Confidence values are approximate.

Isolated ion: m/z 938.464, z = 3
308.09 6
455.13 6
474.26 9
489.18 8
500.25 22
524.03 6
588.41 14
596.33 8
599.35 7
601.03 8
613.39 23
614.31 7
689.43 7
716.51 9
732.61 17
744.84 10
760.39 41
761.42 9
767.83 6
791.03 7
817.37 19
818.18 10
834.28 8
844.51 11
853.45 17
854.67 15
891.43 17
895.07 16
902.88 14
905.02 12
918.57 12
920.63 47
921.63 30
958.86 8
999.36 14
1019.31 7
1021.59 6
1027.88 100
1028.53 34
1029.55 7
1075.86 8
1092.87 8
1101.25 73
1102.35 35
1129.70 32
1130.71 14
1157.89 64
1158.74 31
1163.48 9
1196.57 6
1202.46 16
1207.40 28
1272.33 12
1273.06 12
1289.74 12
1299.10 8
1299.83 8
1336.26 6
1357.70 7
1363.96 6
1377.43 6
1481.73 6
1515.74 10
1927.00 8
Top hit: AAEEVIFGESEVTTGAAGDLQQVTGLAK and a sodium ion in place of a proton (+21.982 Da), position not fixed by the fragments
Match confidence: 0.40
Measured neutral mass: 2812.370 Da
Peaks accounted for:
500.25: b5
588.41: y6
596.33: b6-NH3
601.03: y12++
613.39: b6
614.31: b6 M+1
716.51: y7
760.39: b7
761.42: b7 M+1
817.37: b8
818.18: b8 M+1
844.51: y8
891.43: y18++
918.57: a9
999.36: y20++
1027.88: y21++
1101.25: y22++
1129.70: y11
1130.71: y11 M+1
1157.89: y23++
1163.48: b23++
1207.40: y24++
1289.74: b26-H2O++
1336.26: y26++

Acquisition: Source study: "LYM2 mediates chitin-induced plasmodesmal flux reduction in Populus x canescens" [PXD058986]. The sample analysed here came from Populus tremula x Populus alba. Conditions of this sample: strain: INRA 717-1B4; material: leaf; extract: chitin bead affinity pull-down, SDS-PAGE gel slice in-gel tryptic digest. The digest was prepared with trypsin. Tandem mass spectra were obtained on LTQ Orbitrap Velos. Low-resolution MS/MS; allow 0.5 m/z on fragment masses.